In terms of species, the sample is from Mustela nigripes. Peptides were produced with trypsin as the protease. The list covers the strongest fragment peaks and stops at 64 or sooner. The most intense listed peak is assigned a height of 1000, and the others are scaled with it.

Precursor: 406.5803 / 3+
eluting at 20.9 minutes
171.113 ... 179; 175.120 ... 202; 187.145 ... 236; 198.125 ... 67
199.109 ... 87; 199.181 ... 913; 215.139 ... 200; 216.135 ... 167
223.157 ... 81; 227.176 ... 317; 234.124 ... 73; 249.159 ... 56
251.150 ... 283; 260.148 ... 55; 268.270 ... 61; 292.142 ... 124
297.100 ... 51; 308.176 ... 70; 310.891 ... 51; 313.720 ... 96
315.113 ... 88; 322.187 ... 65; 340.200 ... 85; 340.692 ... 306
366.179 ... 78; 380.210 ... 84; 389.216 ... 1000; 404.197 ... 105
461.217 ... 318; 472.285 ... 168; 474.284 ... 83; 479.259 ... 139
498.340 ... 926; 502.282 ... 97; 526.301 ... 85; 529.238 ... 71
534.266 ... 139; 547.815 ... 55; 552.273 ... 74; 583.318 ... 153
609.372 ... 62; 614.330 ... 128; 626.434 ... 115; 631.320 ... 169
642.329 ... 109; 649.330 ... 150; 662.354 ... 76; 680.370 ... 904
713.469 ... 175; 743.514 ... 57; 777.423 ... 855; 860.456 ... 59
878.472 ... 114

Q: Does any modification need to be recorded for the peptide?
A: Negative.

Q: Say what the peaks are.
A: y4 (526.301), y5 +G (583.318), y6 +P (680.370), y6(2+) (340.692), y7 +P (777.423), y7(2+) (389.216), y8 +T (878.472), b2 +IL (227.176), y6-H2O (662.354), y7-H2O(2+) (380.210), y8-H2O (860.456), a2 (199.181), int TP-CO (171.113), int LT-CO (187.145), int TP (199.109), int LT (215.139), int PGH (292.142), int PGHLE (534.266), int PPGHLE (631.320)

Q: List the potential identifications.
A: ILLTPPGHLEK
Confidence: confident, 99%
Probably co-isolated: LHLDYIGPC(+57.02)K (3+), giving b2 (251.150), y3 (404.197), y4 (461.217), b4 (479.259), b5 (642.329)